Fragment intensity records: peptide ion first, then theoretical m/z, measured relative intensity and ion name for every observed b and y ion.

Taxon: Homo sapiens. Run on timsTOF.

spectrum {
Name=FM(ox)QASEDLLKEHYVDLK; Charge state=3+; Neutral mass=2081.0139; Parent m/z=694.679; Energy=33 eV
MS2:
m/z:260.197 int:100.0 annotation:y2
m/z:295.111 int:67.4 annotation:b2
m/z:375.224 int:55.6 annotation:y3
m/z:423.170 int:35.3 annotation:b3
m/z:474.292 int:55.6 annotation:y4
m/z:494.207 int:26.7 annotation:b4
m/z:572.822 int:62.5 annotation:y9^2
m/z:581.239 int:53.5 annotation:b5
m/z:629.364 int:70.6 annotation:y10^2
m/z:637.356 int:30.5 annotation:y5
m/z:686.877 int:81.8 annotation:y11^2
m/z:710.281 int:54.5 annotation:b6
m/z:723.340 int:19.8 annotation:b12^2
m/z:751.398 int:70.6 annotation:y12^2
m/z:774.414 int:30.0 annotation:y6
m/z:794.914 int:84.5 annotation:y13^2
m/z:804.872 int:36.9 annotation:b13^2
m/z:825.308 int:23.5 annotation:b7
m/z:830.433 int:62.5 annotation:y14^2
m/z:894.462 int:59.4 annotation:y15^2
m/z:903.457 int:15.5 annotation:y7
m/z:911.919 int:39.6 annotation:b15^2
m/z:938.392 int:24.6 annotation:b8
m/z:967.980 int:56.2 annotation:y16^2
m/z:968.461 int:34.8 annotation:b16^2
m/z:1031.552 int:58.3 annotation:y8
m/z:1051.476 int:49.2 annotation:b9
m/z:1257.720 int:18.7 annotation:y10
}

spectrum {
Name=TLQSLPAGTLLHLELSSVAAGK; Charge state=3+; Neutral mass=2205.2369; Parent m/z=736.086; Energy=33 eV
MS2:
m/z:204.134 int:15.1 annotation:y2
m/z:215.139 int:10.1 annotation:b2
m/z:275.171 int:12.5 annotation:y3
m/z:343.198 int:11.2 annotation:b3
m/z:346.208 int:18.3 annotation:y4
m/z:430.230 int:26.7 annotation:b4
m/z:431.237 int:8.7 annotation:y9^2
m/z:532.309 int:7.0 annotation:y6
m/z:543.314 int:10.0 annotation:b5
m/z:556.309 int:14.5 annotation:y11^2
m/z:612.851 int:17.0 annotation:y12^2
m/z:619.341 int:5.4 annotation:y7
m/z:640.366 int:8.7 annotation:b6
m/z:732.425 int:18.6 annotation:y8
m/z:748.428 int:14.6 annotation:y15^2
m/z:768.425 int:10.9 annotation:b8
m/z:783.946 int:10.1 annotation:y16^2
m/z:794.459 int:6.4 annotation:b15^2
m/z:832.473 int:100.0 annotation:y17^2
m/z:861.468 int:11.2 annotation:y9
m/z:869.473 int:6.5 annotation:b9
m/z:889.015 int:10.0 annotation:y18^2
m/z:932.531 int:40.1 annotation:y19^2
m/z:966.544 int:8.0 annotation:b19^2
m/z:974.552 int:9.0 annotation:y10
m/z:982.557 int:12.3 annotation:b10
m/z:996.560 int:17.0 annotation:y20^2
m/z:1053.102 int:7.2 annotation:y21^2
m/z:1111.611 int:9.1 annotation:y11
m/z:1224.695 int:8.6 annotation:y12
m/z:1337.779 int:4.3 annotation:y13
}

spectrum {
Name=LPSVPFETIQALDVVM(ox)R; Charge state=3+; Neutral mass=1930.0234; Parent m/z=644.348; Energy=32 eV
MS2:
m/z:520.291 int:70.7 annotation:y4
m/z:635.318 int:36.2 annotation:y5
m/z:641.366 int:100.0 annotation:b6
m/z:748.402 int:99.1 annotation:y6
m/z:770.408 int:47.4 annotation:b7
m/z:819.439 int:42.2 annotation:y7
m/z:947.498 int:51.7 annotation:y8
}

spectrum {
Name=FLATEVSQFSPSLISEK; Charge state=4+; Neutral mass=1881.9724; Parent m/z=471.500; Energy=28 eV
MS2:
m/z:338.697 int:100.0 annotation:y6^2
m/z:476.271 int:44.8 annotation:y4
m/z:676.388 int:86.6 annotation:y6
m/z:776.399 int:56.0 annotation:y14^2
}

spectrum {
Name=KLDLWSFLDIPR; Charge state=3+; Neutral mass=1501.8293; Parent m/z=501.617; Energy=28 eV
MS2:
m/z:272.172 int:45.2 annotation:y2
m/z:357.213 int:55.4 annotation:b3
m/z:385.256 int:44.1 annotation:y3
m/z:470.297 int:33.3 annotation:b4
m/z:500.283 int:86.6 annotation:y4
m/z:613.367 int:66.1 annotation:y5
m/z:656.377 int:49.5 annotation:b5
m/z:743.409 int:23.1 annotation:b6
m/z:760.435 int:100.0 annotation:y6
m/z:847.467 int:46.2 annotation:y7
m/z:890.477 int:19.9 annotation:b7
m/z:1118.588 int:32.3 annotation:b9
}

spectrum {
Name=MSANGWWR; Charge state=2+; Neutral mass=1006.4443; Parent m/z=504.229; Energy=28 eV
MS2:
m/z:290.117 int:46.8 annotation:b3
m/z:361.198 int:48.4 annotation:y2
m/z:547.278 int:77.4 annotation:y3
m/z:604.299 int:100.0 annotation:y4
m/z:718.342 int:70.2 annotation:y5
m/z:789.379 int:45.2 annotation:y6
m/z:876.411 int:86.3 annotation:y7
}

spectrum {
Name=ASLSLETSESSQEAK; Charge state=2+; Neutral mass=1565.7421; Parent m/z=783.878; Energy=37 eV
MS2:
m/z:359.193 int:94.8 annotation:b4
m/z:472.277 int:37.1 annotation:b5
m/z:562.283 int:52.6 annotation:y5
m/z:601.319 int:97.9 annotation:b6
m/z:649.315 int:70.1 annotation:y6
m/z:702.367 int:41.2 annotation:b7
m/z:778.358 int:67.0 annotation:y7
m/z:789.399 int:51.6 annotation:b8
m/z:865.390 int:53.6 annotation:y8
m/z:918.441 int:53.6 annotation:b9
m/z:966.437 int:91.7 annotation:y9
m/z:1095.480 int:72.2 annotation:y10
m/z:1208.564 int:68.0 annotation:y11
m/z:1220.564 int:100.0 annotation:b12
m/z:1295.596 int:45.4 annotation:y12
}

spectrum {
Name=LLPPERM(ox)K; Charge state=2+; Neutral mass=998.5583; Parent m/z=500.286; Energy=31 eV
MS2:
m/z:450.249 int:58.2 annotation:y3
m/z:550.324 int:31.1 annotation:b5
m/z:676.345 int:100.0 annotation:y5
m/z:706.425 int:40.4 annotation:b6
m/z:773.397 int:24.8 annotation:y6
m/z:853.460 int:20.7 annotation:b7
}

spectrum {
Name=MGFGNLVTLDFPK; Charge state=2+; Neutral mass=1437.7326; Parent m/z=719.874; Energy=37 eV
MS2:
m/z:244.166 int:56.3 annotation:y2
m/z:336.138 int:30.9 annotation:b3
m/z:391.234 int:43.7 annotation:y3
m/z:393.159 int:27.9 annotation:b4
m/z:506.261 int:80.1 annotation:y4
m/z:507.202 int:22.6 annotation:b5
m/z:619.345 int:36.9 annotation:y5
m/z:620.286 int:24.9 annotation:b6
m/z:719.354 int:17.8 annotation:b7
m/z:720.393 int:71.6 annotation:y6
m/z:819.461 int:100.0 annotation:y7
m/z:820.402 int:22.4 annotation:b8
m/z:932.545 int:39.5 annotation:y8
m/z:933.486 int:22.1 annotation:b9
m/z:1046.588 int:24.1 annotation:y9
m/z:1048.513 int:7.3 annotation:b10
m/z:1103.609 int:31.2 annotation:y10
m/z:1195.582 int:7.8 annotation:b11
m/z:1250.678 int:12.1 annotation:y11
m/z:1307.699 int:23.6 annotation:y12
}

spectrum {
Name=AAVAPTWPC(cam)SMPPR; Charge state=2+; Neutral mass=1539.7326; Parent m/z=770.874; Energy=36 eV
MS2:
m/z:242.150 int:73.1 annotation:b3
m/z:313.187 int:87.5 annotation:b4
m/z:369.224 int:55.8 annotation:y3
m/z:511.287 int:100.0 annotation:b6
m/z:587.297 int:71.1 annotation:y5
m/z:697.367 int:40.4 annotation:b7
m/z:747.328 int:68.3 annotation:y6
m/z:794.420 int:64.4 annotation:b8
m/z:844.380 int:74.0 annotation:y7
m/z:1030.460 int:22.1 annotation:y8
m/z:1131.507 int:59.6 annotation:y9
m/z:1228.560 int:59.6 annotation:y10
m/z:1299.597 int:40.4 annotation:y11
m/z:1398.666 int:74.0 annotation:y12
}

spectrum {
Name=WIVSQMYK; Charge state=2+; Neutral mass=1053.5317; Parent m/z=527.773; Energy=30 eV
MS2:
m/z:300.171 int:41.9 annotation:b2
m/z:310.176 int:40.8 annotation:y2
m/z:399.239 int:23.1 annotation:b3
m/z:441.217 int:12.3 annotation:y3
m/z:569.275 int:35.0 annotation:y4
m/z:614.330 int:23.5 annotation:b5
m/z:656.307 int:46.5 annotation:y5
m/z:745.370 int:22.3 annotation:b6
m/z:755.376 int:100.0 annotation:y6
m/z:868.460 int:27.3 annotation:y7
}

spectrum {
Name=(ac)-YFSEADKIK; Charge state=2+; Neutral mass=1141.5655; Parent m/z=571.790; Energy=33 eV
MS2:
m/z:353.150 int:41.0 annotation:b2
m/z:388.292 int:47.3 annotation:y3
m/z:440.182 int:24.4 annotation:b3
m/z:503.319 int:21.0 annotation:y4
m/z:574.356 int:92.2 annotation:y5
m/z:640.261 int:47.3 annotation:b5
m/z:703.398 int:32.7 annotation:y6
m/z:755.288 int:44.4 annotation:b6
m/z:790.430 int:100.0 annotation:y7
m/z:937.499 int:39.5 annotation:y8
m/z:996.467 int:18.5 annotation:b8
}